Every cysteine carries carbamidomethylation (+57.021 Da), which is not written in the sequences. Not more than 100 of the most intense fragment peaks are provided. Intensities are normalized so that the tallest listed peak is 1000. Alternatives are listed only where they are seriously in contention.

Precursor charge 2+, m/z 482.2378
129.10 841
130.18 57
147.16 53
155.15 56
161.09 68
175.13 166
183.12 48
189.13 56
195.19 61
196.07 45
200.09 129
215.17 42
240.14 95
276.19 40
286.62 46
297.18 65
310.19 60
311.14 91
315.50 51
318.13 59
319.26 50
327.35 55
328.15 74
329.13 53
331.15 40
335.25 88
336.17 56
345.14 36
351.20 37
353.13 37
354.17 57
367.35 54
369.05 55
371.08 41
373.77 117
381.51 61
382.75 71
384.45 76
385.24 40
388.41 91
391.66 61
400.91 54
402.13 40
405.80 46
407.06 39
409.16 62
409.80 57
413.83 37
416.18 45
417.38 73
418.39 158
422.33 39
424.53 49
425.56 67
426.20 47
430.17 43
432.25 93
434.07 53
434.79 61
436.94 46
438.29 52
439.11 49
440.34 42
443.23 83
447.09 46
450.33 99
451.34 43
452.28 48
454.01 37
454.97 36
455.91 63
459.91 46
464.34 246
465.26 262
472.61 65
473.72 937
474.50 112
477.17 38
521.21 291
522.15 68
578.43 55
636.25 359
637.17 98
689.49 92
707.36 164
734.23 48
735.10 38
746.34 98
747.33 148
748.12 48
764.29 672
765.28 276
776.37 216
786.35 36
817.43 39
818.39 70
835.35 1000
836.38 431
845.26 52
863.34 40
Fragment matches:
y(1) +R 175.13
y(2) +C 335.25
y(4) +SV 521.21
y(5) +D 636.25
y(6) +Q 764.29
y(7) +A 835.35
y(7)^2+ 418.39
b(2) +KA 200.09
b(3) +Q 328.15
b(4) +D 443.23
y(2)-NH3 318.13
y(3)-H2O 416.18
y(6)-H2O 746.34
y(6)-NH3 747.33
y(6)-H2O^2+ 373.77
b(2)-NH3 183.12
b(3)-H2O 310.19
b(3)-NH3 311.14
b(4)-NH3 426.20
y(4) 13C 522.15
y(5) 13C 637.17
y(6) 13C 765.28
y(7) 13C 836.38
First choice: KAQDSVCR (firm)
Modifications: only the fixed ones
Calculated mass: 962.4604 Da
Precursor mass error: +0.7 ppm
Backbone bonds with an ion: 6 of 7
Protein: Structural maintenance of chromosomes protein 4 (Smc4, Q8CG47)
Protein's organism: Mus musculus
Measured neutral mass: 962.461 Da

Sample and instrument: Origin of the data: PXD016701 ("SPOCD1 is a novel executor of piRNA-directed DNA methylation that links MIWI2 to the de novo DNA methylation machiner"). Species: Mus musculus. Protease used: trypsin. Acquired on Orbitrap Fusion Lumos with HCD. Fragments were measured at unit resolution, so match them within 0.5 m/z.